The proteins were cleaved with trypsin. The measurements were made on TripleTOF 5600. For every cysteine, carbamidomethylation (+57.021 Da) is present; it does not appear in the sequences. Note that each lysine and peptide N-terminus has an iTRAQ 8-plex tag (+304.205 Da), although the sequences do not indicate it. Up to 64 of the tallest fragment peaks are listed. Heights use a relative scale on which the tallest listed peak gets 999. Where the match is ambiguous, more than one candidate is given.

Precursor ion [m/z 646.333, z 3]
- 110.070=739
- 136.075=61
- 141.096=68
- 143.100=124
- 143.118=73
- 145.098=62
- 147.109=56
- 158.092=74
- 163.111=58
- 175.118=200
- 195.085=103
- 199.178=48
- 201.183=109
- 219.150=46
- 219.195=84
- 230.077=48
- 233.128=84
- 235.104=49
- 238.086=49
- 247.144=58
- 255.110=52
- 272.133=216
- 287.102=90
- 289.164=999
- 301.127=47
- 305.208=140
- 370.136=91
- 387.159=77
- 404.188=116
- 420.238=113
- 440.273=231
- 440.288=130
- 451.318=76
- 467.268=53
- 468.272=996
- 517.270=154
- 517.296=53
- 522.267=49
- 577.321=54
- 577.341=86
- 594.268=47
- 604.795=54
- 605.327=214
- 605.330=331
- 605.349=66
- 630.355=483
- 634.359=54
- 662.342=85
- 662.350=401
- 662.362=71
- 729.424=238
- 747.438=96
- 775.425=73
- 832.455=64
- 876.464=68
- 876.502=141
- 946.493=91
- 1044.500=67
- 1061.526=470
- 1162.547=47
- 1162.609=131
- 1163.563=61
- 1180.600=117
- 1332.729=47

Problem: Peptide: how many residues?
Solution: The peptide is 14 residues long.

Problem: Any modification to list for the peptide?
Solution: Modifications to report: none.

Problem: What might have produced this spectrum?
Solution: YHGLGNDFVLIDNR [99%]

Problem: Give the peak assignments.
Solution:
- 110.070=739 [imm(H)]
- 136.075=61 [imm(Y)]
- 141.096=68 [?]
- 143.100=124 [?]
- 143.118=73 [?]
- 145.098=62 [?]
- 147.109=56 [?]
- 158.092=74 [y1-NH3]
- 163.111=58 [?]
- 175.118=200 [y1]
- 195.085=103 [internal HG]
- 199.178=48 [?]
- 201.183=109 [?]
- 219.150=46 [internal FV-CO]
- 219.195=84 [?]
- 230.077=48 [internal ND]
- 233.128=84 [?]
- 235.104=49 [?]
- 238.086=49 [?]
- 247.144=58 [internal FV]
- 255.110=52 [?]
- 272.133=216 [y2-NH3]
- 287.102=90 [?]
- 289.164=999 [y2]
- 301.127=47 [?]
- 305.208=140 [?]
- 370.136=91 [?]
- 387.159=77 [y3-NH3]
- 404.188=116 [y3]
- 420.238=113 [?]
- 440.273=231 [?]
- 440.288=130 [a1]
- 451.318=76 [?]
- 467.268=53 [?]
- 468.272=996 [b1]
- 517.270=154 [y4]
- 517.296=53 [?]
- 522.267=49 [b7-H2O(2+)]
- 577.321=54 [?]
- 577.341=86 [a2]
- 594.268=47 [?]
- 604.795=54 [b8(2+)]
- 605.327=214 [?]
- 605.330=331 [b2]
- 605.349=66 [?]
- 630.355=483 [y5]
- 634.359=54 [a3]
- 662.342=85 [?]
- 662.350=401 [?]
- 662.362=71 [b3]
- 729.424=238 [y6]
- 747.438=96 [a4]
- 775.425=73 [b4]
- 832.455=64 [b5]
- 876.464=68 [?]
- 876.502=141 [y7]
- 946.493=91 [b6]
- 1044.500=67 [b7-NH3]
- 1061.526=470 [b7]
- 1162.547=47 [?]
- 1162.609=131 [?]
- 1163.563=61 [?]
- 1180.600=117 [?]
- 1332.729=47 [?]

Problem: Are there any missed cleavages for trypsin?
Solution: Missed sites: 0.

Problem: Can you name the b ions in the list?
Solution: b1, b2, b3, b4, b5, b6, b7 and b8.